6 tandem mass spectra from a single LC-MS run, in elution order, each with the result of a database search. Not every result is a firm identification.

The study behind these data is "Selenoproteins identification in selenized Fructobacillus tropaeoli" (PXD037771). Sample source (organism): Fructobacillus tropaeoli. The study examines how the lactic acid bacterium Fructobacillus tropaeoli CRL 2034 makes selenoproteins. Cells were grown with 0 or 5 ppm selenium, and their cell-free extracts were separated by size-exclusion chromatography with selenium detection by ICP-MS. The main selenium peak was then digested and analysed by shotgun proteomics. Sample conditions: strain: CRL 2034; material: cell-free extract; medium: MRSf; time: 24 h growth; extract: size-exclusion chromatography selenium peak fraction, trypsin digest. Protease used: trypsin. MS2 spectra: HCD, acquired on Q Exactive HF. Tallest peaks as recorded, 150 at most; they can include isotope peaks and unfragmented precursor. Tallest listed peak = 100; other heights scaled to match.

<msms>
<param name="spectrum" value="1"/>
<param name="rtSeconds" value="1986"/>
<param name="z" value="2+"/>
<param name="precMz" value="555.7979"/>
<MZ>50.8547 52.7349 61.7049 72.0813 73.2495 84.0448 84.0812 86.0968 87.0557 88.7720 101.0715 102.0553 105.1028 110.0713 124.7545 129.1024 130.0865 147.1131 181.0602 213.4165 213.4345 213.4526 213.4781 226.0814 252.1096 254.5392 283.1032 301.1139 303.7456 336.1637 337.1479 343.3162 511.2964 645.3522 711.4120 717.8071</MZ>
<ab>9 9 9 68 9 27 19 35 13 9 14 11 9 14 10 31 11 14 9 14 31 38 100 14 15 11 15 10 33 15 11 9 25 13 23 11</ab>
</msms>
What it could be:
#1 ENGVTVHNLK: 80%
What each peak is:
147.1131,y1 +K
511.2964,y4 +HNL
711.4120,y6 +TV
301.1139,b3 +ENG
129.1024,y1-18
130.0865,y1-17
226.0814,b2-18
283.1032,b3-18
102.0553,a1
72.0813,V immonium
84.0448,E-18 immonium
84.0812,K-17 immonium
86.0968,L/I immonium
87.0557,N immonium
110.0713,H immonium

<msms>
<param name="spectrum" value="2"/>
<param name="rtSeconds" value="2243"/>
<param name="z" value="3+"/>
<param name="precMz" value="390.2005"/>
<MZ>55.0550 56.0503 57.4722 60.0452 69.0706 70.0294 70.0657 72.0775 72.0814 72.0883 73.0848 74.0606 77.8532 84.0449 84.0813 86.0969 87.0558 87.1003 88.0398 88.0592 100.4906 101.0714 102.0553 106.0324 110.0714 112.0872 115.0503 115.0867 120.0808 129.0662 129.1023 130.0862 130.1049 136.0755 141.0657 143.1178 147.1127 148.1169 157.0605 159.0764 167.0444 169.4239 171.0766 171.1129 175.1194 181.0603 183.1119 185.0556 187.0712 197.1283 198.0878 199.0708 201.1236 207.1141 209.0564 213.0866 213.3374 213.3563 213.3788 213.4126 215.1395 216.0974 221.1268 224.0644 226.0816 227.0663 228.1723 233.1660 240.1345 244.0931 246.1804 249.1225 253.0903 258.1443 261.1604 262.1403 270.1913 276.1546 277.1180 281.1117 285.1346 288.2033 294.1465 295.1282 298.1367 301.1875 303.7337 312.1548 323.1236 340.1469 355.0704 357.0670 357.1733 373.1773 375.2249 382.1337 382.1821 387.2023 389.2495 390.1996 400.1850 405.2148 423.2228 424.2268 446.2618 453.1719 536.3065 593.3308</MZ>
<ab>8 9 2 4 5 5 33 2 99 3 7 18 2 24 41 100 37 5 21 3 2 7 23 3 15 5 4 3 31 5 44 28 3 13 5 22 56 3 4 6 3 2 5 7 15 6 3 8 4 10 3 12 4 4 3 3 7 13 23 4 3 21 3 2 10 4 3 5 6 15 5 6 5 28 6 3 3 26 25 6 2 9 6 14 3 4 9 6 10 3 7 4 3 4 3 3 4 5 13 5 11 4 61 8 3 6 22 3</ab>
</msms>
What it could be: unassigned

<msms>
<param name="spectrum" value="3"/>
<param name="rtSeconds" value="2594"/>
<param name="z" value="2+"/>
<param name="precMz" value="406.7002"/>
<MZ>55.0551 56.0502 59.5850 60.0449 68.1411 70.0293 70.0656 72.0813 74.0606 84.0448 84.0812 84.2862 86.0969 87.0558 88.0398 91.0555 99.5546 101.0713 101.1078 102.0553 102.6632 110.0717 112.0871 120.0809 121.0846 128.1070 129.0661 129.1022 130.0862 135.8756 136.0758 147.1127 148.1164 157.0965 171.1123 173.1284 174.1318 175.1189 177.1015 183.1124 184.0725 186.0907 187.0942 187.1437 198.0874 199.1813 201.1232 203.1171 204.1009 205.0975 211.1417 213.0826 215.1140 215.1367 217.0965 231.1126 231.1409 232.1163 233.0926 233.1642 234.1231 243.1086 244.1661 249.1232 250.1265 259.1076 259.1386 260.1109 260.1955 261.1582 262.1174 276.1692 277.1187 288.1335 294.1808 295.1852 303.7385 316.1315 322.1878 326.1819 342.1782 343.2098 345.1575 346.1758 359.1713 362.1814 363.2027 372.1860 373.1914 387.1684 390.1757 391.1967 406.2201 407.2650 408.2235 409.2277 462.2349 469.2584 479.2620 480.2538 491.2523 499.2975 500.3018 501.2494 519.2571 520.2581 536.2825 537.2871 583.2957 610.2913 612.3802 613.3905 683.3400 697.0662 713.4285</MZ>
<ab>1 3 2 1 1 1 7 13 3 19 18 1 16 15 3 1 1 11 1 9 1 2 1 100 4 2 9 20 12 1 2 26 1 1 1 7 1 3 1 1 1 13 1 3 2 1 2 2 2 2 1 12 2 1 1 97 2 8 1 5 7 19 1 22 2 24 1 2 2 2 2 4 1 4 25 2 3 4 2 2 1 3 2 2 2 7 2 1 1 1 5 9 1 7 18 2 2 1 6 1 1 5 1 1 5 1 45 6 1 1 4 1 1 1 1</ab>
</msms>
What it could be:
#1 EFGANFK: 90%
PTMs: none | Organism: Fructobacillus tropaeoli
What each peak is:
147.1127,y1 +K
294.1808,y2 +F
479.2620,y4 +AN
536.2825,y5 +G
342.1782,y6^2+ +F
277.1187,b2 +EF
129.1022,y1-18
130.0862,y1-17
276.1692,y2-18
391.1967,y3-17
462.2349,y4-17
519.2571,y5-17
259.1076,b2-18
316.1315,b3-18
387.1684,b4-18
102.0553,a1
249.1232,a2
101.0713,internal GA-28
129.0661,internal GA
177.1015,internal FG-28
205.0975,internal FG
234.1231,internal NF-28
243.1086,internal GAN
262.1174,internal NF
390.1757,internal FGAN
84.0448,E-18 immonium
84.0812,K-17 immonium
87.0558,N immonium
101.1078,K immonium
120.0809,F immonium
121.0846,F immonium isotope
148.1164,y1 isotope
250.1265,a2 isotope
260.1109,b2-18 isotope
295.1852,y2 isotope
520.2581,y5-17 isotope
537.2871,y5 isotope

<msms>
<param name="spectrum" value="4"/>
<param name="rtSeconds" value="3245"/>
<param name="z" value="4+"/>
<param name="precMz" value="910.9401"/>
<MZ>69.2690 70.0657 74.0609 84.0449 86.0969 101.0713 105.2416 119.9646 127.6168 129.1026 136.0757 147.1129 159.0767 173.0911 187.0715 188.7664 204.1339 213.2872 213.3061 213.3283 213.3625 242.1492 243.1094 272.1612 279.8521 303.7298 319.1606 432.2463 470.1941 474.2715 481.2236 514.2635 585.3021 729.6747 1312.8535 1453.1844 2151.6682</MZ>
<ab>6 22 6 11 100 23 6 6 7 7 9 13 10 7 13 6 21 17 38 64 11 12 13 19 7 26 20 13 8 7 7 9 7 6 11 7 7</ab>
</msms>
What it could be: not identified

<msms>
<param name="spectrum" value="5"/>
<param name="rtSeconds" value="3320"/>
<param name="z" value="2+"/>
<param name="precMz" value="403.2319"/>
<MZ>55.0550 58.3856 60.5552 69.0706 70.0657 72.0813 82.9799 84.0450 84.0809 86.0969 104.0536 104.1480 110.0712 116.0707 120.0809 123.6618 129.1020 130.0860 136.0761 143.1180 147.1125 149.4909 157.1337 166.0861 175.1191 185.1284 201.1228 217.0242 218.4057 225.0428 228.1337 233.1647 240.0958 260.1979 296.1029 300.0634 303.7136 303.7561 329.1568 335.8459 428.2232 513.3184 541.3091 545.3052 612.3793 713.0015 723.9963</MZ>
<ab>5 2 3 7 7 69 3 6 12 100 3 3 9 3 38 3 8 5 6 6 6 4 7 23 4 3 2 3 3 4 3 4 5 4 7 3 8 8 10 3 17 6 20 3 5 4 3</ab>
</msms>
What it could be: no peptide assigned

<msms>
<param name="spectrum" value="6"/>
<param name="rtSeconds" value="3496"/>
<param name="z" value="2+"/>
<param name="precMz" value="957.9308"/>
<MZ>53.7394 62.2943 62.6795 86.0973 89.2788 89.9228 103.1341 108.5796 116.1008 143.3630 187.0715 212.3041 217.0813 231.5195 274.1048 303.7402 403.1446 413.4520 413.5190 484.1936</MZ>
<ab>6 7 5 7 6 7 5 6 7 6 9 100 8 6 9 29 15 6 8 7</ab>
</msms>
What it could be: none found